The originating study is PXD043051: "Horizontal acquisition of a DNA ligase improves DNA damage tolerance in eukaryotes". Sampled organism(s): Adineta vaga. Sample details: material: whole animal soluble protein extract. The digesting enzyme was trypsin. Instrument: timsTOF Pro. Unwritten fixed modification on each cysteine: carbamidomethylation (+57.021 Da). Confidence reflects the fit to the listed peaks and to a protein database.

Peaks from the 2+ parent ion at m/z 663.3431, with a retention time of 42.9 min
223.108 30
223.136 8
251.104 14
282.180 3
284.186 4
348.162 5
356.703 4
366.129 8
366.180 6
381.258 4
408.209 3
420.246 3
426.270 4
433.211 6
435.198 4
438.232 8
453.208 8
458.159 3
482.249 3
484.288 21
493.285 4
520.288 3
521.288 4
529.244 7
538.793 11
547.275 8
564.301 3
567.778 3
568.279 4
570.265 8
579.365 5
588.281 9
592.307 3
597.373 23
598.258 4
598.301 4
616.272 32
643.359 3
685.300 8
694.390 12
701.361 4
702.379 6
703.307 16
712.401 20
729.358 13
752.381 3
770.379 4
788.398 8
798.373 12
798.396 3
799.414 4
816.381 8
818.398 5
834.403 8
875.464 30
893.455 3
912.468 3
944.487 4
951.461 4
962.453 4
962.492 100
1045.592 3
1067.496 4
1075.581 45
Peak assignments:
* 962.492 = y8
* 1075.581 = y9
* 223.108 = a2
* 875.464 = y7
* 597.373 = y5
* 484.288 = y4
* 712.401 = y6
* 251.104 = b2
* 694.390 = y6-H2O
* 453.208 = int DLHS
* 438.232 = y7^2+
* 366.129 = int SYD
* 529.244 = int YDLH
* 366.180 = int DLH
* 433.211 = b4-H2O
* 579.365 = y5-H2O
* 944.487 = y8-H2O
* 356.703 = y6^2+
Interpretation: SYISYDLHSIK 99%
Elemental formula: C61H92N14O19
Precursor error: +4.0 ppm
Share of listed intensity explained: 57%
Bonds covered: 6 of 10
Observed mass: 1324.672 Da
Order not shown by the fragments: S1-Y2, H8-K11